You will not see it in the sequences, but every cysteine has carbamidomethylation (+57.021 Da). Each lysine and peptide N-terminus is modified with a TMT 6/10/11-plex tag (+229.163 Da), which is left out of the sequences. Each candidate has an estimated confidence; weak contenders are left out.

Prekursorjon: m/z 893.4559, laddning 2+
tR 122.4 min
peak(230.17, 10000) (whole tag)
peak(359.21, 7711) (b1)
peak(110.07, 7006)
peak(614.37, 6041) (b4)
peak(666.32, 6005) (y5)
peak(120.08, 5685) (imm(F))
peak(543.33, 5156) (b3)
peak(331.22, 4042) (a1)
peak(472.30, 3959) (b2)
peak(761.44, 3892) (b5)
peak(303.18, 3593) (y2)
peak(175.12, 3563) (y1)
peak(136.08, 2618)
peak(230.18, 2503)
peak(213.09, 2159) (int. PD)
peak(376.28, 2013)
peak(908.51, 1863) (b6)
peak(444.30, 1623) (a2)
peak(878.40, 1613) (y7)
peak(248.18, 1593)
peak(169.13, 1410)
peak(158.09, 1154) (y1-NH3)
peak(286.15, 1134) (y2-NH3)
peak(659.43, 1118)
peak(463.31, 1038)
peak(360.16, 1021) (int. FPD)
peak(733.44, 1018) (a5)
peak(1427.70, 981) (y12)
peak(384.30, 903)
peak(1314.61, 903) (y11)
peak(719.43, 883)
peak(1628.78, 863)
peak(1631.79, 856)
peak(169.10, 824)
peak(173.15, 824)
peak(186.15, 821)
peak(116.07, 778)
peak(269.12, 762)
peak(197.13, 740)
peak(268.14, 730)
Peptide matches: {"EIAAFFPDFSEQR": 0.99}
Mods: only the fixed ones | Chemical formula: C80[13C]4H121N18[15N]O24 | Theoretical neutral mass: 1784.8936 Da | Precursor mass error: +2.0 ppm | Share of listed intensity explained: 72% | Cleavages seen: 9 of 12 | Protein match: Nucleoside diphosphate kinase 6 (NME6, O75414) | Protein positions: 140-152 | Measured neutral mass: 1784.897 Da | Residues the ladder does not order: P7-D8, F9-E11

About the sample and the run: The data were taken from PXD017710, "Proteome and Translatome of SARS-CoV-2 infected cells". Sample: Homo sapiens. The sample: run type: fraction series; material: cells; fraction: 5. Cleaved with trypsin. The instrument was Q Exactive HF, and the fragmentation method was HCD.